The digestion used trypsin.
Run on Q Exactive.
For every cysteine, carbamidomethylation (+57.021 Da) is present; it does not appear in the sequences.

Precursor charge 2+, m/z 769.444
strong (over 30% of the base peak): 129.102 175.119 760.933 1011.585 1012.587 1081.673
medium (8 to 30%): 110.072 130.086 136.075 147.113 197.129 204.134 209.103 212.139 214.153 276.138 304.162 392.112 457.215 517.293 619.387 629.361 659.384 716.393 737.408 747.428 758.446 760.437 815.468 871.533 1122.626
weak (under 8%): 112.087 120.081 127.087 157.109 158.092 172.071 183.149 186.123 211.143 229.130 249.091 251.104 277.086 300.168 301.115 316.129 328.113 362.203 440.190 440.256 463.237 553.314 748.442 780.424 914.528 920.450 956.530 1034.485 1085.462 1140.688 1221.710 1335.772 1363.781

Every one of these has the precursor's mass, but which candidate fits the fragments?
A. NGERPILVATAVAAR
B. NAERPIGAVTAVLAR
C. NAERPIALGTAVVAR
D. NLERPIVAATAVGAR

(A)
In terms of matched b and y ions, the counts are 12 for A, 2 for B, 2 for C and 4 for D.

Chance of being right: 99%
Annotation:
112.09  immonium R-NH3
157.11  y(1)-H2O
158.09  y(1)-NH3
172.07  b(2)
175.12  y(1)
229.13  y(2)-NH3
300.17  y(3)-NH3
301.12  b(3)
440.19  b(4)-NH3
440.26  b(8)++
457.22  b(4)
517.29  b(10)-H2O++
619.39  y(12)++
659.38  y(7)
758.45  y(8)
760.44  precursor-H2O++
760.93  precursor-NH3++
871.53  y(9)
1081.67  y(11)
1122.63  b(11)
1335.77  a(14)
1363.78  b(14)